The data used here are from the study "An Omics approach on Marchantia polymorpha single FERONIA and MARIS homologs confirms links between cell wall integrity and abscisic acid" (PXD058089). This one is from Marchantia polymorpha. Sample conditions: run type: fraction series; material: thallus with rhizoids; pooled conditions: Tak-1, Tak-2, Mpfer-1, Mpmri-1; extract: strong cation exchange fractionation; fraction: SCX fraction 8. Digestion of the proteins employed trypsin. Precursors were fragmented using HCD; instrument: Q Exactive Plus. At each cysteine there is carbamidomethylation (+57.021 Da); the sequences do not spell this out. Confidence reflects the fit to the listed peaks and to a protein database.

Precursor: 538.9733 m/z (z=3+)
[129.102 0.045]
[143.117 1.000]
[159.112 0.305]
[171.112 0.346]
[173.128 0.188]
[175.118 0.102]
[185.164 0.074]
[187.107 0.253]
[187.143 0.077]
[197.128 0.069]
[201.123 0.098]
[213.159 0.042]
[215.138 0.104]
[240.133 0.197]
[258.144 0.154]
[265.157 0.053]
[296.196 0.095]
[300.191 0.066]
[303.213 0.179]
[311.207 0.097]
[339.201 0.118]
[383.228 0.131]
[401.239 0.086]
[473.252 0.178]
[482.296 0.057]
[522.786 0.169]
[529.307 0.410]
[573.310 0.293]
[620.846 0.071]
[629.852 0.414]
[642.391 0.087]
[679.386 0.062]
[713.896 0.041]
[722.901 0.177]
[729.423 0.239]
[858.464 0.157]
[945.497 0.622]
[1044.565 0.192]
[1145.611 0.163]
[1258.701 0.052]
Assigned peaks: a_2 = 143.117; int. SV-28 = 159.112; b_2 = 171.112; int. LS-28 = 173.128; y_1 = 175.118; int. VL-28 = 185.164; int. SV = 187.107; int. LT-28 = 187.143; int. LT-18 = 197.128; int. LS = 201.123; int. VL = 213.159; int. LT = 215.138; b_3-18 = 240.133; b_3 = 258.144; y_4^2 = 265.157; int. LSV = 300.191; y_2 = 303.213; b_4-18 = 339.201; int. SVLT = 401.239; y_8^2 = 473.252; y_9^2 = 522.786; y_4 = 529.307; y_10^2 = 573.310; y_11-18^2 = 620.846; y_11^2 = 629.852; y_5 = 642.391; y_12^2 = 679.386; y_13-18^2 = 713.896; y_13^2 = 722.901; y_6 = 729.423; y_7 = 858.464; y_8 = 945.497; y_9 = 1044.565; y_10 = 1145.611; y_11 = 1258.701
Top hit: GLSVLTVSESLPEKR
Certainty: secure, 99%
Theoretical neutral mass: 1613.8988 Da | Cleavages seen: 12 of 14 | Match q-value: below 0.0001 | Neutral mass: 1613.898 Da | Order taken from the database: G1-L2, P12-E13